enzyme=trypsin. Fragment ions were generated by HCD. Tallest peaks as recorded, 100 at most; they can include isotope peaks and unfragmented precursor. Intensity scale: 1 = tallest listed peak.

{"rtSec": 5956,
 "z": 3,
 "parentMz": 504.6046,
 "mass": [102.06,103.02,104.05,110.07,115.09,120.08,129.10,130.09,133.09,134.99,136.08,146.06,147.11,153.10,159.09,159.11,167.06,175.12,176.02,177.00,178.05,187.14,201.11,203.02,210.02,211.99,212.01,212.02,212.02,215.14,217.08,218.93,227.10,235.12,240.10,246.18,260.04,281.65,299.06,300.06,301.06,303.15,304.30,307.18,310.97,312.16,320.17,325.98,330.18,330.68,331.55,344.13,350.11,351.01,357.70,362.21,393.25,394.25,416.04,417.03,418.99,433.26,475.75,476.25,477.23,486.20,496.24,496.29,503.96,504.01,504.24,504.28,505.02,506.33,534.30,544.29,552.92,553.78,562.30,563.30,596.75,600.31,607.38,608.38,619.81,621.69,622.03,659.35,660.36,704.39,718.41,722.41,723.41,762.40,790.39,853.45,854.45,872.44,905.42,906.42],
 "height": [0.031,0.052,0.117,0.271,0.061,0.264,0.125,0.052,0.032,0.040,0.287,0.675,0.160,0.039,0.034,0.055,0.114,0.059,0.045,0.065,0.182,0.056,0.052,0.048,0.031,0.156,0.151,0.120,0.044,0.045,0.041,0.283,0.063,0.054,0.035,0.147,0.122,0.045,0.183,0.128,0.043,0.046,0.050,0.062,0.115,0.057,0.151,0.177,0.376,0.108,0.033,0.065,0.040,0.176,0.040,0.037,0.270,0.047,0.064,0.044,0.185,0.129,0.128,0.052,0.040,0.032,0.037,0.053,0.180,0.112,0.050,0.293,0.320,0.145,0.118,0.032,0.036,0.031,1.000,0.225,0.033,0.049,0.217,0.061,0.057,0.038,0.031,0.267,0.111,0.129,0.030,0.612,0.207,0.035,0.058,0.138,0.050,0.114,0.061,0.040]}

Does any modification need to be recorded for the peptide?
No, nothing to report.

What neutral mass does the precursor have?
1510.792 Da = 3 × (m/z − 1.00728).

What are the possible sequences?
YRLEPMDTIFVK
Confidence in the match: 99%
Close rivals: none found

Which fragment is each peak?
Imm-E 102.06 | Imm-M 104.05 | Imm-F 120.08 | y_1-18 129.10 | y_1-17 130.09 | Imm-Y 136.08 | y_1 147.11 | TI-28 internal 187.14 | TI internal 215.14 | DT internal 217.08 | EP internal 227.10 | y_2 246.18 | b_4^2 281.65 | b_2-17 303.15 | b_2 320.17 | b_5^2 330.18 | b_5^2 M+1 330.68 | PMD internal 344.13 | TIF internal 362.21 | y_3 393.25 | y_3 M+1 394.25 | b_3 433.26 | y_8^2 475.75 | y_8^2 M+1 476.25 | DTIF internal 477.23 | RLEP internal 496.29 | y_4 506.33 | a_4 534.30 | b_4-18 544.29 | b_4 562.30 | b_4 M+1 563.30 | y_5 607.38 | y_5 M+1 608.38 | b_5 659.35 | b_5 M+1 660.36 | y_6-18 704.39 | y_6 722.41 | y_6 M+1 723.41 | b_6 790.39 | y_7 853.45 | y_7 M+1 854.45 | b_7 905.42 | b_7 M+1 906.42